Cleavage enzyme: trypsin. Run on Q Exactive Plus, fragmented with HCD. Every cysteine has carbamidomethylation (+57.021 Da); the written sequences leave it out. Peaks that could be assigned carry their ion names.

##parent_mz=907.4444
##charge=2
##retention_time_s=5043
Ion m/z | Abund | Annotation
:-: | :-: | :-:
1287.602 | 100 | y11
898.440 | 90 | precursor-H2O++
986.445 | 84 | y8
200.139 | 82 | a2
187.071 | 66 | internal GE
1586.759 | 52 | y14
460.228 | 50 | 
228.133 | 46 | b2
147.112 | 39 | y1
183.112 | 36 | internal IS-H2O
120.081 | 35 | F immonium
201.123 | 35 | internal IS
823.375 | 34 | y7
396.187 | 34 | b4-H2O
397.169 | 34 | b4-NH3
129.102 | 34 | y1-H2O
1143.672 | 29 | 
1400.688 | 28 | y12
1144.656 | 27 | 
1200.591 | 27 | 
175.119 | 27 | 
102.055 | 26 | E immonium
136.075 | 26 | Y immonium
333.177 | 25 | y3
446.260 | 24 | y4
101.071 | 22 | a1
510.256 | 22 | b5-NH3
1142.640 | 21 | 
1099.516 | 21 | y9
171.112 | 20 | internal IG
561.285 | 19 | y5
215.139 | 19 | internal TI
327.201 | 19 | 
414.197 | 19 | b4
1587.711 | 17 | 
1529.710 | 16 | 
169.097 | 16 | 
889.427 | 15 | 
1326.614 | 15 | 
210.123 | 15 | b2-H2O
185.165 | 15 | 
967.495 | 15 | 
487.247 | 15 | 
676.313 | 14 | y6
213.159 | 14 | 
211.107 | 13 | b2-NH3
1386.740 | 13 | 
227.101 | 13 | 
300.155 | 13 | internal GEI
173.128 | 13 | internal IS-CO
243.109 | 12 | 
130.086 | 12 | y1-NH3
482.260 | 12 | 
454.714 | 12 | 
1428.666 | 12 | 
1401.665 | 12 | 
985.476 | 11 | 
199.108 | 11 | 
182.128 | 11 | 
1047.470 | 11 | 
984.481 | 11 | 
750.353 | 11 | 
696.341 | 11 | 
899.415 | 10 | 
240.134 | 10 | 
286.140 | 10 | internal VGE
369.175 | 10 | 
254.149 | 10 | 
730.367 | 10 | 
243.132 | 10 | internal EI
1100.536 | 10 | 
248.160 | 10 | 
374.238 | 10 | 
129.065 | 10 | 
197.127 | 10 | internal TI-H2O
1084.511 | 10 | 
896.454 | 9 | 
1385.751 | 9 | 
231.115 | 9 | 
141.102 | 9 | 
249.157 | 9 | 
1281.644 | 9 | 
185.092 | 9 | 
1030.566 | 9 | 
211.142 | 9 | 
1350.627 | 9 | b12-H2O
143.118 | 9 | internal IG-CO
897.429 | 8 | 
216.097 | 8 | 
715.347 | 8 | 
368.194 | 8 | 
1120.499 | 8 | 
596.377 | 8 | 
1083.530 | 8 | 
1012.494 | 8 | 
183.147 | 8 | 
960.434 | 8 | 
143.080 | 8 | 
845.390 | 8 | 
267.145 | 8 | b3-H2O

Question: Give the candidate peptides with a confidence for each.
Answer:
1) QVGEISTIYFN(deam)DIGEK (confidence 0.99)

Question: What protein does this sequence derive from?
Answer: Dirigent protein (AXG93_4831s1480, A0A176WBA8), residues 91 to 106; the same sequence is also encoded elsewhere (other genes: 1).

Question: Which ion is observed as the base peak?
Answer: m/z 1287.602 = y11; the last 11 residues (STIYFNDIGEK), charge 1+.